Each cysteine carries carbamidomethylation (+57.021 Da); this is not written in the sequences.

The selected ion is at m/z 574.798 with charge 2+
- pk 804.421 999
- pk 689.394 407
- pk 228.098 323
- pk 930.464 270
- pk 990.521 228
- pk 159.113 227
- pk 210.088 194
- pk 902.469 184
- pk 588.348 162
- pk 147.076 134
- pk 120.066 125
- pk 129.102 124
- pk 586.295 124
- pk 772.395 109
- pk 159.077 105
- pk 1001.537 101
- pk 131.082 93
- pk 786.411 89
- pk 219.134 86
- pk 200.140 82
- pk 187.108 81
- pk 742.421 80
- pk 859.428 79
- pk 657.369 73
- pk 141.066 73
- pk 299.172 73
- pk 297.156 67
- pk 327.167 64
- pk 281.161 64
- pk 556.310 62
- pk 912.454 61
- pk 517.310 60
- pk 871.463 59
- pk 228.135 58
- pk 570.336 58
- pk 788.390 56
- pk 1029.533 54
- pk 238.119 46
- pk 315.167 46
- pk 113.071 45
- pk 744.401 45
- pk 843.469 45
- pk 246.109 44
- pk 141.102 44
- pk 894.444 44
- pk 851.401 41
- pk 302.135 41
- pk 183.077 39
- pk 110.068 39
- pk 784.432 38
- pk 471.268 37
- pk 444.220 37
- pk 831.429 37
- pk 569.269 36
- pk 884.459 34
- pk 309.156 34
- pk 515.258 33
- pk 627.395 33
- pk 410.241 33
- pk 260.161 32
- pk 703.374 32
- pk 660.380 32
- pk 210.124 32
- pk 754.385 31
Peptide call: GTSVDTARAAVT (confidence 0.99)
Modifications: none
Formula: C46H81N15O19
Matched intensity: 66%
Cleavages seen: 10 of 11
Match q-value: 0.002
Protein match: Acetyl-CoA hydrolase (acer-1, Q18599)
Peptide ends: one end was not made by the enzyme
Order not fixed by the main ion series: G1-T2
Fragment matches: y8 = 804.42; y7 = 689.39; b3-H2O = 228.10; b10 = 930.46; y10 = 990.52; SV-CO internal = 159.11; a10 = 902.47; y6 = 588.35; y1 = 120.07; b2 = 159.08; a11 = 1001.54; a2 = 131.08; y8-H2O = 786.41; y2 = 219.13; SV internal = 187.11; b9 = 859.43; b2-H2O = 141.07; b4-H2O = 327.17; b10-H2O = 912.45; y5 = 517.31; y6-H2O = 570.34; b8 = 788.39; b11 = 1029.53; b3 = 246.11; SVD internal = 302.14; DTAR internal = 444.22; a9 = 831.43

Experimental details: The sample under study is from Caenorhabditis elegans. Protein cleavage by chymotrypsin.